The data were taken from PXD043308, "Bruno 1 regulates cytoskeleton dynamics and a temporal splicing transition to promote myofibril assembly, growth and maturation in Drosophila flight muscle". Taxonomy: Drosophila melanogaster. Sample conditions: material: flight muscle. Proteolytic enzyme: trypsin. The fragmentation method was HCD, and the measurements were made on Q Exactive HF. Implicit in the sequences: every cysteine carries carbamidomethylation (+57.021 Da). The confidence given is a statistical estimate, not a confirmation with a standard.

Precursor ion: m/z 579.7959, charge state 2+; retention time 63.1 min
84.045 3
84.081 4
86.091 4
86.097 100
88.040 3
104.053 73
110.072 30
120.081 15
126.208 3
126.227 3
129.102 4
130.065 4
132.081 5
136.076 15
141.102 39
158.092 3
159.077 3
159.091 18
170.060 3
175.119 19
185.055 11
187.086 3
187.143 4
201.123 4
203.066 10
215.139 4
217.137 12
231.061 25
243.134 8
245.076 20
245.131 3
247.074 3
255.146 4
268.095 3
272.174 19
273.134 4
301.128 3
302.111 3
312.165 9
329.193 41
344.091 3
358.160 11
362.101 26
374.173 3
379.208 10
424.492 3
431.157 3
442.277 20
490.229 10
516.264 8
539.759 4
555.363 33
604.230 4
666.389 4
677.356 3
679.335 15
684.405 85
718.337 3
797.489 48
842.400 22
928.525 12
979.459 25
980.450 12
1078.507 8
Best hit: DDMIELLGPR - 0.99
Monoisotopic mass: 1157.5751 Da
Bond coverage: 8 of 9
Protein match: AFG3 like matrix AAA peptidase subunit 2, isoform A (Afg3l2, Q8T4G5)
Residues: 757-766
Measured neutral mass: 1157.577 Da
Stretches of unproven order: none
Ion assignments:
84.045 3 imm(E-H2O)
84.081 4 ?
86.091 4 ?
86.097 100 imm(L/I)
88.040 3 a1
104.053 73 imm(M)
110.072 30 ?
120.081 15 ?
126.208 3 ?
126.227 3 ?
129.102 4 ?
130.065 4 ?
132.081 5 ?
136.076 15 ?
141.102 39 ?
158.092 3 y1-NH3
159.077 3 ?
159.091 18 ?
170.060 3 ?
175.119 19 y1
185.055 11 ?
187.086 3 ?
187.143 4 ?
201.123 4 ?
203.066 10 a2
215.139 4 int. IE-CO
217.137 12 int. MI-CO
231.061 25 b2
243.134 8 int. IE
245.076 20 ?
245.131 3 int. MI
247.074 3 int. DM
255.146 4 y2-NH3
268.095 3 ?
272.174 19 y2
273.134 4 ?
301.128 3 ?
302.111 3 ?
312.165 9 y3-NH3
329.193 41 y3
344.091 3 b3-H2O
358.160 11 ?
362.101 26 b3
374.173 3 int. MIE
379.208 10 ?
424.492 3 ?
431.157 3 ?
442.277 20 y4
490.229 10 ?
516.264 8 ?
539.759 4 ?
555.363 33 y5
604.230 4 b5
666.389 4 y6-H2O
677.356 3 ?
679.335 15 ?
684.405 85 y6
718.337 3 ?
797.489 48 y7
842.400 22 ?
928.525 12 y8
979.459 25 ?
980.450 12 ?
1078.507 8 ?